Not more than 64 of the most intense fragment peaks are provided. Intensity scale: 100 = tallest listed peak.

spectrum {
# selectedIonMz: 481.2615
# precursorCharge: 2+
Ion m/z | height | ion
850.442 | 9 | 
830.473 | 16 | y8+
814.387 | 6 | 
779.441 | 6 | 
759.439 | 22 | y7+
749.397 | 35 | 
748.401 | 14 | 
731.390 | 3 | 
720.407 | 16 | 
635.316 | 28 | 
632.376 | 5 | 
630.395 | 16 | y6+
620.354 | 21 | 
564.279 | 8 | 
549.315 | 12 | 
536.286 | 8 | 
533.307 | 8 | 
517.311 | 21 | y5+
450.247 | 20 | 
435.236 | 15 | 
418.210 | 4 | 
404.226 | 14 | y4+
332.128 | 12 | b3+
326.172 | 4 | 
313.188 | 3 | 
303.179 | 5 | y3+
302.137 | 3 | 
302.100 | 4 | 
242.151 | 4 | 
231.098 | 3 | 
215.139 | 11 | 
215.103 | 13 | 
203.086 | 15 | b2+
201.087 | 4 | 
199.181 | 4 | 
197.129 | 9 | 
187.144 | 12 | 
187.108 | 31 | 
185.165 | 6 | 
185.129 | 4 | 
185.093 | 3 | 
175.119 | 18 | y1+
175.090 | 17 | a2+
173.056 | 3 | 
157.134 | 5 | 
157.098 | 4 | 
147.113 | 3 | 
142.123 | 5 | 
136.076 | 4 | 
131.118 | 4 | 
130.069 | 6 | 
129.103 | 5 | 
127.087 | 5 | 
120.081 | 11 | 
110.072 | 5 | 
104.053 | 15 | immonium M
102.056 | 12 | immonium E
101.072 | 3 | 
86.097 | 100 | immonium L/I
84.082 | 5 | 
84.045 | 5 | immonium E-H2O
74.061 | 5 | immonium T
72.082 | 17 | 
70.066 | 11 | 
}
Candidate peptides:
- MAEILTGAR	confident, 99%
Modifications: none; Bond coverage: 7 of 8

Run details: Species: Enterobacter cloacae. Experimental condition: strain: ATCC 23355; material: cell lysate; extract: streptavidin enrichment of click-labelled proteins. Proteins were digested with trypsin. Which instrument? Q Exactive Plus. Processing: isotope clusters collapsed and converted to charge 1; other peaks left as measured.